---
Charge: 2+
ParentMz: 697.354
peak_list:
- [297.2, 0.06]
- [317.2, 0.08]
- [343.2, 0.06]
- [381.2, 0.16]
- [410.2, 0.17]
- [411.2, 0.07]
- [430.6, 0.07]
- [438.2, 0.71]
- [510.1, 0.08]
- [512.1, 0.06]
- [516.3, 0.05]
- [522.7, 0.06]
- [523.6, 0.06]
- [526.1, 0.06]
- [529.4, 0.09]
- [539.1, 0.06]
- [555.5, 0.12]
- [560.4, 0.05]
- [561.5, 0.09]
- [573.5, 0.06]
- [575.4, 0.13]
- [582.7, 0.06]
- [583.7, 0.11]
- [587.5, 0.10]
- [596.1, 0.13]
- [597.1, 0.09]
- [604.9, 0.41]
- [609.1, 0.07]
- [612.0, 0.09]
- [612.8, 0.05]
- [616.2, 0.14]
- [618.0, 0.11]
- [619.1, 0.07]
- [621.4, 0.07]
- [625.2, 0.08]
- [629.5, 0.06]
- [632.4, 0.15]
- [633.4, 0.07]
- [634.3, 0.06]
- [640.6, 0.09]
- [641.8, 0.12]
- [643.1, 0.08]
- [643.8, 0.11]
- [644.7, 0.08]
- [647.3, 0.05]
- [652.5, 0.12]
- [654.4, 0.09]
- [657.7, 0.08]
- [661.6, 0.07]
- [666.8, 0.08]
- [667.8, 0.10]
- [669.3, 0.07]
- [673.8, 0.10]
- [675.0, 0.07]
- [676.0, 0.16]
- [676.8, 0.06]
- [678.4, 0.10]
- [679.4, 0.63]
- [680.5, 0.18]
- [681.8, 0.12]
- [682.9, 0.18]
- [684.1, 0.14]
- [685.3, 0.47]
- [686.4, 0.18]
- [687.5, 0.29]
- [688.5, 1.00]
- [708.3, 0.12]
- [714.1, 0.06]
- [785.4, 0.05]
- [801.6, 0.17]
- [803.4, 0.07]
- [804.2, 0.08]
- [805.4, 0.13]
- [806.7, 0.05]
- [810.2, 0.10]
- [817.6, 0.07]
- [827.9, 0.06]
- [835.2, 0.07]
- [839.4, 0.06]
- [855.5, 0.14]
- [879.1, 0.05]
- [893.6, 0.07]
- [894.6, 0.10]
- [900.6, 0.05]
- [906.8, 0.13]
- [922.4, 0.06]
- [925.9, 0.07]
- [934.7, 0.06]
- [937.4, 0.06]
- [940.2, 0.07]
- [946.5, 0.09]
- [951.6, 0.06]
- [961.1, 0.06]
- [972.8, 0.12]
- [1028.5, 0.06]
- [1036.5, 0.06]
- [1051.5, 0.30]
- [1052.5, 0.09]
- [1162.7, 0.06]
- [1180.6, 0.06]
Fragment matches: 343.2 -> b3 | 688.5 -> parent-H2O^2 | 708.3 -> y5 | 855.5 -> y6 | 937.4 -> y7-NH3 | 946.5 -> b8 | 1051.5 -> y8 | 1052.5 -> y8+i | 1180.6 -> y9
Best hit: GREPVFPYWSR
P(correct): 95%
Modifications: none; Monoisotopic mass: 1392.6939 Da; Bonds covered: 5 of 10; Neutral mass: 1392.693 Da

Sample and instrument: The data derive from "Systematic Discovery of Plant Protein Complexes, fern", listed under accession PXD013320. In terms of species, the sample is from Ceratopteris richardii. Experimental condition: run type: fraction series; material: frond extract; extract: native extract, size exclusion chromatography. The proteins had been digested by trypsin. Note that the instrument was Orbitrap Fusion. Fragment tolerance: 0.5 m/z.